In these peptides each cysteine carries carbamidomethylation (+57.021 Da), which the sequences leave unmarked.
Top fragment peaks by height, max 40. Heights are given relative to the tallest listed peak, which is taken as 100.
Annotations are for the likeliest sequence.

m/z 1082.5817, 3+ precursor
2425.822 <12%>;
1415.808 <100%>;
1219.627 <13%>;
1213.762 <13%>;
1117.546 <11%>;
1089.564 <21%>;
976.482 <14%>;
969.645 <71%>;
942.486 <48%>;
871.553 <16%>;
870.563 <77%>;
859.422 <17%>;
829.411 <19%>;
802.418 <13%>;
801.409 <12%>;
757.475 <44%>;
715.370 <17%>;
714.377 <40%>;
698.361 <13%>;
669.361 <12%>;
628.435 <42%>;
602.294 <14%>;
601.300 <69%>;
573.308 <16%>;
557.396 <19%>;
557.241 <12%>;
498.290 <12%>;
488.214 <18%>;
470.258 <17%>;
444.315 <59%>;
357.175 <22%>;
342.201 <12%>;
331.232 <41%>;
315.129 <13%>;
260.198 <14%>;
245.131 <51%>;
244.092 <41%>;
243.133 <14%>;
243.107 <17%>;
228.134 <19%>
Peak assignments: 260.20 y(2) | 331.23 y(3) | 444.32 y(4) | 557.40 y(5) | 628.44 y(6) | 757.48 y(7) | 870.56 y(8) | 969.65 y(9) | 1213.76 y(11) | 1415.81 y(13) | 245.13 b(2) | 488.21 b(4) | 601.30 b(5) | 714.38 b(6) | 829.41 b(7) | 942.49 b(8) | 1089.56 b(9) | 801.41 a(7) | 228.13 int. NI | 243.11 int. NQ | 243.13 int. LE | 244.09 int. EN | 315.13 int. AAGD | 342.20 int. IID | 357.18 int. LEN | 470.26 int. LENI | 802.42 a(7) M+1
Call: MLENIIDLFNQAAGDAISDMLVIEAILALK selected as M+1
Assignment confidence: probable
Modified residues: none
Intensity explained: 84%
Source protein: Phosphoacetylglucosamine mutase (PGM3, O95394)
Precursor neutral mass: 3244.723 Da (M+1 peak)

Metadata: Sample origin: Homo sapiens. Experimental condition: material: cell line; strain: OVCAR5. The sample was digested using trypsin. Frag. method: HCD.